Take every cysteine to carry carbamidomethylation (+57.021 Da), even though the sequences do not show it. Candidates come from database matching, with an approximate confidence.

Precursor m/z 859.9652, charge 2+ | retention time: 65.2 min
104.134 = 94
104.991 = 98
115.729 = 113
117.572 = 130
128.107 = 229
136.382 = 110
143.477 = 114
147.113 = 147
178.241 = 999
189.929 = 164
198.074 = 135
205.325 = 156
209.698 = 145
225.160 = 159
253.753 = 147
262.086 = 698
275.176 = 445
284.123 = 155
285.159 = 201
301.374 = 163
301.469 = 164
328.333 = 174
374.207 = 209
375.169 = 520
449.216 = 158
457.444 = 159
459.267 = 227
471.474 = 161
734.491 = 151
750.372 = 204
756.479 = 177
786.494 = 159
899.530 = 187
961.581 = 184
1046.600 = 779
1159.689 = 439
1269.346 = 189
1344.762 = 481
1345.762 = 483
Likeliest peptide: M[Oxidation]NLGQIFE[Methyl]AILGVAGR - 40%
Fragment assignments:
104.134 = 94 (none)
104.991 = 98 (none)
115.729 = 113 (none)
117.572 = 130 (none)
128.107 = 229 (none)
136.382 = 110 (none)
143.477 = 114 (none)
147.113 = 147 (none)
178.241 = 999 (none)
189.929 = 164 (none)
198.074 = 135 (none)
205.325 = 156 (none)
209.698 = 145 (none)
225.160 = 159 (none)
253.753 = 147 (none)
262.086 = 698 (b2)
275.176 = 445 (none)
284.123 = 155 (none)
285.159 = 201 (none)
301.374 = 163 (none)
301.469 = 164 (none)
328.333 = 174 (none)
374.207 = 209 (none)
375.169 = 520 (b3)
449.216 = 158 (none)
457.444 = 159 (none)
459.267 = 227 (y5)
471.474 = 161 (none)
734.491 = 151 (none)
750.372 = 204 (none)
756.479 = 177 (y8)
786.494 = 159 (none)
899.530 = 187 (y9)
961.581 = 184 (none)
1046.600 = 779 (y10)
1159.689 = 439 (y11)
1269.346 = 189 (none)
1344.762 = 481 (y13)
1345.762 = 483 (y13 iso1)

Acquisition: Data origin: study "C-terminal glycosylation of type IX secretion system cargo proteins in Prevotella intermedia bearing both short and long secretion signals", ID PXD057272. The sample is from Prevotella intermedia ATCC 25611 = DSM 20706. The sample: strain: ATCC 25611; medium: brain-heart infusion and tryptic soy broth with hemin, vitamin K and cysteine; time: 24 h growth. The digest was prepared with trypsin. The mass spectrometer was Orbitrap Fusion Lumos.